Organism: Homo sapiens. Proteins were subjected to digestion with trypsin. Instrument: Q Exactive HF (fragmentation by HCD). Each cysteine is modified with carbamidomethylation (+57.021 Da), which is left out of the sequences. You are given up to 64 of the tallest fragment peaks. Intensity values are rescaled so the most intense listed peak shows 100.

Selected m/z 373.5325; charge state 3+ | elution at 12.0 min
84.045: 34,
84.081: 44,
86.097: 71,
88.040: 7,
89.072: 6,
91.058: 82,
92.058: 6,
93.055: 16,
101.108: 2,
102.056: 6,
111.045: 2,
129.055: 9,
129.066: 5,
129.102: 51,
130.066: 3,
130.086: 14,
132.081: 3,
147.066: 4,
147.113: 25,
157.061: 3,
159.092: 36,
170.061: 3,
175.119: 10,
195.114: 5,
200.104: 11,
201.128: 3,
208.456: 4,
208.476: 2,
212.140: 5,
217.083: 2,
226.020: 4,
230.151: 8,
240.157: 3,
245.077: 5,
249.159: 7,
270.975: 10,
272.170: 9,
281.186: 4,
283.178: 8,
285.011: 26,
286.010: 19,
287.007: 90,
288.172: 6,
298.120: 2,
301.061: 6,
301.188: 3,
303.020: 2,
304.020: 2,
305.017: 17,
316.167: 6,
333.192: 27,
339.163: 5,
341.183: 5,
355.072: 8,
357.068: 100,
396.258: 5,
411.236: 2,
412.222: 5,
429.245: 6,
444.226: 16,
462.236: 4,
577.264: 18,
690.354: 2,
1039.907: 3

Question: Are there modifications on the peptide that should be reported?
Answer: No, none to report.

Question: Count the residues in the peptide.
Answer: Residue count: 9.

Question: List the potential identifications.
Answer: TKAQLDEWK, probability 0.99

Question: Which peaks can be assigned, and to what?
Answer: imm L/I 86.097 | y1-H2O+ 129.102 | imm K-NH3 84.081 | imm W 159.092 | imm E-H2O 84.045 | y2+ 333.192 | y1+ 147.113 | y4+ 577.264 | y3-H2O+ 444.226 | y1-NH3+ 130.086 | b3-H2O+ 283.178 | b2+ 230.151 | imm D 88.040 | imm E 102.056 | b4+ 429.245 | y2-NH3+ 316.167 | b2-H2O+ 212.140 | b4-NH3+ 412.222 | y3+ 462.236 | b3+ 301.188 | y5+ 690.354 | b4-H2O+ 411.236 | imm K 101.108

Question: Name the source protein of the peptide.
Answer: RNA-binding protein 25 (RBM25, P49756), residues 165 to 173.

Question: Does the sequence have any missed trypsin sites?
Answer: It contains 1, located after K2.

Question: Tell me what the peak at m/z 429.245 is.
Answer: The signal at m/z 429.245 corresponds to b4+, namely the first 4 residues (TKAQ), charge 1+.

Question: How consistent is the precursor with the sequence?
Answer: We calculate m/z 373.5329, so the error is -1.0 ppm.